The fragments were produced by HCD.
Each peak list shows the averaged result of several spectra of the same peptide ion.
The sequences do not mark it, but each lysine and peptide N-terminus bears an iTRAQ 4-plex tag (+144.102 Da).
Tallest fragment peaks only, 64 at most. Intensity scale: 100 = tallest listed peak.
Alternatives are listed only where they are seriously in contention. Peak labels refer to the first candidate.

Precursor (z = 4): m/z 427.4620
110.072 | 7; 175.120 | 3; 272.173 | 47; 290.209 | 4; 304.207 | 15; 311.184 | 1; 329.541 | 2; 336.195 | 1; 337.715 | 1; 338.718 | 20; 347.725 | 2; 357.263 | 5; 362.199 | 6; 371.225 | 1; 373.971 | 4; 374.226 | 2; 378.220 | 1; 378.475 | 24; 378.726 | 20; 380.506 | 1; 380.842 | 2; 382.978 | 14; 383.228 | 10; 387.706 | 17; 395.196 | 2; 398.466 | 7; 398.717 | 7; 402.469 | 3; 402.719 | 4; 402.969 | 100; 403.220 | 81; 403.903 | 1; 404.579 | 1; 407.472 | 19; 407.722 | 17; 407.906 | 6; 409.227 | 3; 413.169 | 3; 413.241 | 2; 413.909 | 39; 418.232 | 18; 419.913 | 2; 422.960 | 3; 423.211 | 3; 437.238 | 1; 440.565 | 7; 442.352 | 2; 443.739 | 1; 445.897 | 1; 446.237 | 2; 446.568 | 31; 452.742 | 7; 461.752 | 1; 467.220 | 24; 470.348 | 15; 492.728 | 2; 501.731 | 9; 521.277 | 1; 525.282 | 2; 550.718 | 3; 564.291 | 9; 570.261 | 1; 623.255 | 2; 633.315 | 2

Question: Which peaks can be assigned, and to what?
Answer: 175.120 [y1+], 272.173 [y2+], 623.255 [y5+], 467.220 [y8++], 550.718 [y9++], 413.169 [y10+++], 357.263 [b2+], 470.348 [b3+], 304.207 [b4++], 387.706 [b5++], 362.199 [b8+++], 525.282 [y5-H3PO4+], 418.232 [y8-H3PO4++], 501.731 [y9-H3PO4++], 570.261 [y10-H3PO4++], 338.718 [b5-H3PO4++], 442.352 [a3+], 402.969 [precursor-H3PO4++++], 422.960 [precursor-H2O++++], 423.211 [precursor-NH3++++], 311.184 [internal-PGR], 110.072 [H immonium], 403.220 [precursor-H3PO4++++ 13C]

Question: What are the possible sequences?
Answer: VLLHS[Phospho]PGRPSS[Phospho]PR 0.90 / VLLHS[Phospho]PGRPS[Phospho]SPR 0.10
The fragments leave the site open.